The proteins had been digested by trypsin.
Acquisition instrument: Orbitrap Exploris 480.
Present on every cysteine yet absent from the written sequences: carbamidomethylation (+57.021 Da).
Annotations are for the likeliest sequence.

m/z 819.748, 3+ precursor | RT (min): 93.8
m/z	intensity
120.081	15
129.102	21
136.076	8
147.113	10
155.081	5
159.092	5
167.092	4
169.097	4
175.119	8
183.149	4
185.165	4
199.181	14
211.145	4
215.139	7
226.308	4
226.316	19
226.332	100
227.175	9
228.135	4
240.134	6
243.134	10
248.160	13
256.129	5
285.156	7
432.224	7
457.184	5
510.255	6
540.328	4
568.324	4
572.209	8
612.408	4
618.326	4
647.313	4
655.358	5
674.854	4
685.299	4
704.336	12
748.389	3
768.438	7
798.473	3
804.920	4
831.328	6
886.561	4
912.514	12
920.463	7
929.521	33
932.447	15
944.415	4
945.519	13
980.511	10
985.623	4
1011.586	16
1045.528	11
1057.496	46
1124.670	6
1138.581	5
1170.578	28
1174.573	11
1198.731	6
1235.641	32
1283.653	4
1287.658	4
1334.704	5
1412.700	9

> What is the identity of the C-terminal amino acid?
Lysine [K].

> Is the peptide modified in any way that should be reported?
No, nothing to report.

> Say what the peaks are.
147.113 y1 +K | 248.160 y2 +T | 510.255 y4 +FD | 647.313 y5 +H | 704.336 y6 +G | 932.447 y8 +ID | 1045.528 y9 +L | 1174.573 y10 +E | 1287.658 y11 +L | 227.175 b2 +LL | 568.324 b5 +FGH | 655.358 b6 +S | 1057.496 b10 | 1170.578 b11 +I | 1283.653 b12 +L | 1412.700 b13 +E | 129.102 y1-H2O | 199.181 a2 | 540.328 a5 | 457.184 int DGHF | 120.081 immonium F

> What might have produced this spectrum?
LLFGHSTEGDILELIDGHFDTK
Certainty: 99%
Competing matches: n/a
Likely co-fragmented peptide: KGTVLLADNVIVPGTPDFLAYVR/3 at m/z 820.13, with 175.119 y1 | 612.408 b6 | 768.438 y6 | 798.473 b8 | 912.514 b9 | 1011.586 b10 | 1124.670 b11 | 1138.581 y10 | 1235.641 y11 | 1334.704 y12